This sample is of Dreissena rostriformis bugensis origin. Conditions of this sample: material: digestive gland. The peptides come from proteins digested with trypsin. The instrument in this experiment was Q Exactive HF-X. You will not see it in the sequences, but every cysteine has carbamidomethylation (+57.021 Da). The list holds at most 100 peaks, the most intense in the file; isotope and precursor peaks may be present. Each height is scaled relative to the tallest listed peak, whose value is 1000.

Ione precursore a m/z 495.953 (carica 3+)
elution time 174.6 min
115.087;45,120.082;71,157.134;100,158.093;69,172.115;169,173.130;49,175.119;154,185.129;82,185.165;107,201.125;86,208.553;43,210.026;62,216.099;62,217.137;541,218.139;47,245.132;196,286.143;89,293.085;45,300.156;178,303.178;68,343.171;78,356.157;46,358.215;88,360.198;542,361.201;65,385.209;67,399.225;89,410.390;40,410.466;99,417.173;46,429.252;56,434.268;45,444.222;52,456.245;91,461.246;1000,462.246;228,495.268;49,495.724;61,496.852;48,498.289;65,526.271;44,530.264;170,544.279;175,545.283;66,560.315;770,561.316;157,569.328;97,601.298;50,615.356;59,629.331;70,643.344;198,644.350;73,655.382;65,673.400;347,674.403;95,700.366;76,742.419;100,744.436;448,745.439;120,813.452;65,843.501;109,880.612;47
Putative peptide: MIIADVVAIVTGGAR
Conf.: confident
Close rivals: nothing close
Matched intensity: 80%
Cleavages seen: 12 of 14
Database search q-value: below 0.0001
Measured neutral mass: 1484.837 Da
Stretches of unproven order: M1-I2, G13-A14
Annotated peaks: 157.134 internal IA-CO, 158.093 y1-NH3, 173.130 internal VT-CO, 175.119 y1, 185.129 internal IA, 201.125 internal VT, 216.099 internal TGG, 217.137 a2, 218.139 a2 iso1, 245.132 b2, 300.156 internal IAD, 303.178 y3, 343.171 y4-NH3, 358.215 b3, 360.198 y4, 361.201 y4 iso1, 385.209 internal ADVV, 399.225 internal IADV, 429.252 b4, 444.222 y5-NH3, 461.246 y5, 462.246 y5 iso1, 526.271 b5-H2O, 544.279 b5, 545.283 b5 iso1, 560.315 y6, 561.316 y6 iso1, 615.356 a6, 643.344 b6, 644.350 b6 iso1, 655.382 y7-H2O, 673.400 y7, 674.403 y7 iso1, 742.419 b7, 744.436 y8, 745.439 y8 iso1, 813.452 b8, 843.501 y9